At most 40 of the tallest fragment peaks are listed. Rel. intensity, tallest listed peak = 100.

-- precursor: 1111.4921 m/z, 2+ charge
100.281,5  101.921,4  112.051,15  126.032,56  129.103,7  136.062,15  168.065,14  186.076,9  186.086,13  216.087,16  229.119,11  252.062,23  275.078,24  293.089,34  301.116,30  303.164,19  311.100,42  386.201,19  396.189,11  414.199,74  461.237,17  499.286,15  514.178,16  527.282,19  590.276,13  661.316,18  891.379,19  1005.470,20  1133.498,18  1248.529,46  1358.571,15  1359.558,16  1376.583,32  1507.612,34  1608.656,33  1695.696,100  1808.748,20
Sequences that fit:
#1 LDGQISTMQDELDDAENEAK [very high, 99%]
Modifications: none
Formula: C89H144N24O40S
Mass error: +0.2 ppm
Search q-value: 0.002
Observed mass: 2220.970 Da
Fragment ions: 1695.70 (y15); 414.20 (b4); 1248.53 (y11); 1507.61 (y13); 1608.66 (y14); 1376.58 (y12); 301.12 (int DGQ); 527.28 (b5); 891.38 (y8); 386.20 (a4); 1133.50 (y10); 661.32 (y6); 461.24 (y4); 1359.56 (y12-NH3); 499.29 (a5); 1358.57 (y12-H2O); 590.28 (y5); 186.09 (int GQ); 229.12 (b2); 396.19 (b4-H2O); 129.10 (y1-H2O)

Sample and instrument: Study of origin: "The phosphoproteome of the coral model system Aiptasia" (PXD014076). Organism: Exaiptasia diaphana. Conditions of this sample: material: whole anemones; extract: TiO2 phosphopeptide enrichment after high pH fractionation. Cleavage enzyme: trypsin. These are deconvoluted peaks, so an ion of higher charge, the precursor included, can appear at its 1+ m/z.